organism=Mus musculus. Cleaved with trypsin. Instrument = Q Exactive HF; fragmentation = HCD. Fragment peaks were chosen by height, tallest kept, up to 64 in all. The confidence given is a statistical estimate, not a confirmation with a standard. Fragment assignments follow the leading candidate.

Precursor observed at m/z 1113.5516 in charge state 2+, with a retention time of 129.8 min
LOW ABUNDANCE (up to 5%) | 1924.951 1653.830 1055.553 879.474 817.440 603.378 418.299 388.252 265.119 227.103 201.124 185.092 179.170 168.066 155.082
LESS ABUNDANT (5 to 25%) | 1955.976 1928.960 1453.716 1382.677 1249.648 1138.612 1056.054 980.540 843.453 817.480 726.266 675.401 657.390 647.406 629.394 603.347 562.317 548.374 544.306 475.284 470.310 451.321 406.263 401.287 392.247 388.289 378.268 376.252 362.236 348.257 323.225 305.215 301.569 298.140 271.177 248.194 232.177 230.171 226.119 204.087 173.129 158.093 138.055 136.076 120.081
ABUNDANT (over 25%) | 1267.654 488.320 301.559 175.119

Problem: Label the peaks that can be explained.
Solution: 175.119 y1 +R; 401.287 y3 +IL; 488.320 y4 +S; 603.347 y5 +D; 817.480 y7 +TL; 980.540 y8 +Y; 1138.612 y10 +GT; 1267.654 y11 +E; 1382.677 y12 +D; 1453.716 y13 +A; 1653.830 y15 +SI; 406.263 b1 +[+304.2071]-T; 158.093 y1-NH3; 271.177 y2-NH3; 470.310 y4-H2O; 1249.648 y11-H2O; 475.284 b2-H3PO4; 562.317 b3-H3PO4; 675.401 b4-H3PO4; 378.268 a1; 173.129 SI-CO internal; 201.124 SI internal; 265.119 TY internal; 136.076 Y immonium; 305.215 cleaved tag

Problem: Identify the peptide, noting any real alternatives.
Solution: [+304.2071]-TS[+79.9663]SIADEGTYTLDSILR [90%]; or [+304.2071]-TSS[+79.9663]IADEGTYTLDSILR [5%]
These differ only in where the modification sits.

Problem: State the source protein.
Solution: Unconventional myosin-Va (Myo5a, Q99104), residues 1648 to 1664.

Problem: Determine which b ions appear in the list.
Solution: b1.